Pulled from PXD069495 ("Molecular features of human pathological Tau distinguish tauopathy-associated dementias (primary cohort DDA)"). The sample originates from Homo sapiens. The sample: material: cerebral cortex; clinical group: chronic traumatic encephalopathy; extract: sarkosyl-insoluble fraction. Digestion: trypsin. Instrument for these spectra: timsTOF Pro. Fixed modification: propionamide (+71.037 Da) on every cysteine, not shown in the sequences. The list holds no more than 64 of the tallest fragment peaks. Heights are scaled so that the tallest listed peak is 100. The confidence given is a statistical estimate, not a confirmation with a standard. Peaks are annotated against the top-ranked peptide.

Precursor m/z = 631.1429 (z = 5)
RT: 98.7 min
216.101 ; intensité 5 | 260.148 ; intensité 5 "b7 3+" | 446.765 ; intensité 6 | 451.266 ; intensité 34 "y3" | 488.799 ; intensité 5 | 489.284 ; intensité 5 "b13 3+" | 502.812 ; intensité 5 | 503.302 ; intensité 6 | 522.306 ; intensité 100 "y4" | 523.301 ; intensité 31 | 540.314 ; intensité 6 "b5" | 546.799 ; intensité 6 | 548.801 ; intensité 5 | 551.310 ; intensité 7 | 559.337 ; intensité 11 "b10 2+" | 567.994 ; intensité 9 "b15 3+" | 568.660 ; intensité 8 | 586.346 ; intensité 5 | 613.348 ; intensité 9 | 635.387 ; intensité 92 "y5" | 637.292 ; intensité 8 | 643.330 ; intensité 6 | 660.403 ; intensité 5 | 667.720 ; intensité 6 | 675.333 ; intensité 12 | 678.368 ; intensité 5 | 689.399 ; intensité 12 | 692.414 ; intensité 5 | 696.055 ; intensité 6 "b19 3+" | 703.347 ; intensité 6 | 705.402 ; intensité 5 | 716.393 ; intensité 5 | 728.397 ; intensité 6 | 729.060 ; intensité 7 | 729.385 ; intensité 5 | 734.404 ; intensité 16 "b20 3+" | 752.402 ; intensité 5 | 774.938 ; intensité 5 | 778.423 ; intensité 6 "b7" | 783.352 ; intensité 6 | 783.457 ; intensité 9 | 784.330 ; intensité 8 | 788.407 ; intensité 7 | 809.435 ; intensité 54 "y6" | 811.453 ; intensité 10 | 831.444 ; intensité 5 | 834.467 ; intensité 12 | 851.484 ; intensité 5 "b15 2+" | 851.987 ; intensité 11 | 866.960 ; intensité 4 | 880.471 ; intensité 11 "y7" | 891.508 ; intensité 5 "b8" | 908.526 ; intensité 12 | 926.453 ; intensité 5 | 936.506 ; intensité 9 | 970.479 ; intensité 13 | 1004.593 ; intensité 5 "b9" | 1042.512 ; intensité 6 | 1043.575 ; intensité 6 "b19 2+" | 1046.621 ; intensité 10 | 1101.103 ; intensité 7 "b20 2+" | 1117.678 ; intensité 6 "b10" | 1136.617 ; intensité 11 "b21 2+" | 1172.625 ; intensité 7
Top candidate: SNKPIHTIILNPHVHLVGDDAACIAYIR 99%
Elemental formula: C141H227N41O39S
Calculated mass: 3150.6761 Da
Explained intensity: 55%
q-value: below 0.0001
Source protein: Calcium/calmodulin-dependent protein kinase type II subunit delta (CAMK2D, Q13557)